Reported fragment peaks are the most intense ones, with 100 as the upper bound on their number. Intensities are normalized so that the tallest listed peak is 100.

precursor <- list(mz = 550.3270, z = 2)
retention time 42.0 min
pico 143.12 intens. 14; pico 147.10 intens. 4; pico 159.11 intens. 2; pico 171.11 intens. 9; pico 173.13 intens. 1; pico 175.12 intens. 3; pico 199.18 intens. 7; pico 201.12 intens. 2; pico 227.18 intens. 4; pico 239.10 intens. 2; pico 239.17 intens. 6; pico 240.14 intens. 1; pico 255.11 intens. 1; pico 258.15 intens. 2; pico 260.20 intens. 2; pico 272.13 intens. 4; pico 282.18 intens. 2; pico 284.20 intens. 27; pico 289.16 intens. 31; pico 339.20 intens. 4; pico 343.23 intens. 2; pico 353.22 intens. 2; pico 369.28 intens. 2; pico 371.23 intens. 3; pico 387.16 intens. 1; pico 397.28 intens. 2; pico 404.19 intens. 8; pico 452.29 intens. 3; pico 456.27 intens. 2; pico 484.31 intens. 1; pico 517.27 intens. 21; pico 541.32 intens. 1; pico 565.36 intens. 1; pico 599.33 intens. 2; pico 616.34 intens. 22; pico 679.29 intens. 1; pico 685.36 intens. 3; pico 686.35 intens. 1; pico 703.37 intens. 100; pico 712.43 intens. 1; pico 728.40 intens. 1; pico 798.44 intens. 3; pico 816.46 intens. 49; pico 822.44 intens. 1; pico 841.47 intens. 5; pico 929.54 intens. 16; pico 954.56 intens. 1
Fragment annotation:
m/z 143.12: a(2)
m/z 171.11: b(2)
m/z 173.13: internal LS-CO
m/z 175.12: y(1)
m/z 199.18: internal LL-CO
m/z 201.12: internal LS
m/z 227.18: internal LL
m/z 272.13: y(2)-NH3
m/z 284.20: b(3)
m/z 289.16: y(2)
m/z 369.28: a(4)
m/z 387.16: y(3)-NH3
m/z 397.28: b(4)
m/z 404.19: y(3)
m/z 456.27: y(8)-H2O^2+
m/z 484.31: b(5)
m/z 517.27: y(4)
m/z 541.32: prec-H2O^2+
m/z 565.36: b(6)-H2O
m/z 616.34: y(5)
m/z 685.36: y(6)-H2O
m/z 686.35: y(6)-NH3
m/z 703.37: y(6)
m/z 798.44: y(7)-H2O
m/z 816.46: y(7)
m/z 929.54: y(8)
Rank 1: GLLLSVIDNR (confidence 0.99)
Elemental formula: C48H86N14O15 | Precursor mass error: -0.2 ppm | Matched intensity: 88% | Bond coverage: 8 of 9 | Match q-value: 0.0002 | Source protein: Protein MIS12 homolog (MIS12, Q2V0Z5) | Protein positions: 69-78 | Taxon: Arabidopsis thaliana | Neutral mass: 1098.639 Da | Residues whose order the peaks leave open: G1-L2

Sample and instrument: The sample comes from Arabidopsis thaliana. Recorded for this sample: material: cell suspension culture; extract: GSrhino affinity purification, on-bead digest. Digestion enzyme: trypsin. The mass spectrometer used for acquisition was Q Exactive.